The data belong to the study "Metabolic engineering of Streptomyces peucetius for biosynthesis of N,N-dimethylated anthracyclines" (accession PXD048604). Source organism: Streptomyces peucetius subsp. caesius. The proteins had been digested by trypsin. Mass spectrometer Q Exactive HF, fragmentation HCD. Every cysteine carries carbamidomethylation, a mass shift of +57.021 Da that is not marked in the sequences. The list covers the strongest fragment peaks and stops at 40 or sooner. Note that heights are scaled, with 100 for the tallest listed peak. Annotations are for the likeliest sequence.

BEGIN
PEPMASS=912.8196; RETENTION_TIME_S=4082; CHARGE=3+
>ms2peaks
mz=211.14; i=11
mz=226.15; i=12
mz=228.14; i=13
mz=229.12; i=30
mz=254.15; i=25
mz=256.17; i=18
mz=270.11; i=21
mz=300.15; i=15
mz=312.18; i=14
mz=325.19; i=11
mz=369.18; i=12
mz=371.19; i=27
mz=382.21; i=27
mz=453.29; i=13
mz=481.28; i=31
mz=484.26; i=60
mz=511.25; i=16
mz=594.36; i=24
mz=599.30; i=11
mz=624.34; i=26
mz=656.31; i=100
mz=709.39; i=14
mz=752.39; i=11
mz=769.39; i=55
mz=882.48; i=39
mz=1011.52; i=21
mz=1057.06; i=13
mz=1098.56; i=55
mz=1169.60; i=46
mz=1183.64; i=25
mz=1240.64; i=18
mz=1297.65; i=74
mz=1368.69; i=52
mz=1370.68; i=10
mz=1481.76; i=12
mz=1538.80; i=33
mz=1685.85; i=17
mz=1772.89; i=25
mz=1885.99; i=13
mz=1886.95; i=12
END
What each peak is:
m/z 312.18: y2 +HR
m/z 484.26: y4 +TA
m/z 656.31: y6 +GD
m/z 769.39: y7 +L
m/z 882.48: y8 +L
m/z 1011.52: y9 +E
m/z 1098.56: y10 +S
m/z 1169.60: y11 +A
m/z 1240.64: y12 +A
m/z 1297.65: y13 +G
m/z 1368.69: y14 +A
m/z 1481.76: y15 +L
m/z 1538.80: y16 +G
m/z 1685.85: y17 +F
m/z 1772.89: y18 +S
m/z 1885.99: y19 +L
m/z 1057.06: y22^2 +GAV
m/z 1183.64: y25^2 +PGV
m/z 256.17: b3 +AAI
m/z 371.19: b4 +D
m/z 624.34: b7 +PGV
m/z 752.39: b9 +GA
m/z 228.14: int(VGA)
m/z 229.12: int(ID)
m/z 254.15: int(PGV)
m/z 270.11: int(DPG)
m/z 300.15: int(AID)
m/z 369.18: int(DPGV)
m/z 382.21: int(PGVGA)
m/z 481.28: int(PGVGAV)
Proposed sequence: AAIDPGVGAVLSFGLAGAASELLGDTAHR (very strong, 99%)
Modified residues: none
Calculated mass: 2735.4242 Da
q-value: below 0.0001
Neutral mass: 2735.437 Da
Order taken from the database: A1-I3, P5-V7, G8-A9, G24-D25, T26-A27, H28-R29